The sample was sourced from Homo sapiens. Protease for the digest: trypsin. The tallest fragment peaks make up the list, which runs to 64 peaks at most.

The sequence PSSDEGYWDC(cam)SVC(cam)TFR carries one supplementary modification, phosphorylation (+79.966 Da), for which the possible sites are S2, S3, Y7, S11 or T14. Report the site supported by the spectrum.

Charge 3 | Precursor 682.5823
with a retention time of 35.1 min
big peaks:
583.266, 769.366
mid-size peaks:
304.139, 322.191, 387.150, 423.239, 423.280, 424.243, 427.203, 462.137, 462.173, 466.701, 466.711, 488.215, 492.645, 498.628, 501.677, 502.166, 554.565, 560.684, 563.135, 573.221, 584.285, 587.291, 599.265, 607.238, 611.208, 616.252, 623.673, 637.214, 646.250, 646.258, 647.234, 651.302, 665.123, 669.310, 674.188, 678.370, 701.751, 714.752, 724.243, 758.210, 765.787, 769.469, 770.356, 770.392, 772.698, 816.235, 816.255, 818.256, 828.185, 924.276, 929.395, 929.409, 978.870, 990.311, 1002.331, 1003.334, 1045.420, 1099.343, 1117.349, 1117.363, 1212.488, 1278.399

Ion evidence (b4 at 387.150, b6 at 573.221 and y11^2+ at 765.787) fits Y7, not S3. On the basis of y6 at 769.366, y7 at 929.395 and b9 at 1117.349, the site that fits is Y7, not S11. What is seen for b4 at 387.150, b6 at 573.221 and y11^2+ at 765.787 fits Y7 and does not fit S2. Y7 is the site: PSSDEGY(ph)WDC(cam)SVC(cam)TFR.

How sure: 0.99
Peak assignments: 583.266 [y4], 769.366 [y6], 1117.349 [b9], 929.395 [y7], 573.221 [b6], 387.150 [b4], 816.235 [b7], 765.787 [y11^2+], 607.238 [y9-NH3^2+], 1212.488 [y9-H2O], 1002.331 [b8], 322.191 [y2], 423.239 [y3], 1099.343 [b9-H2O]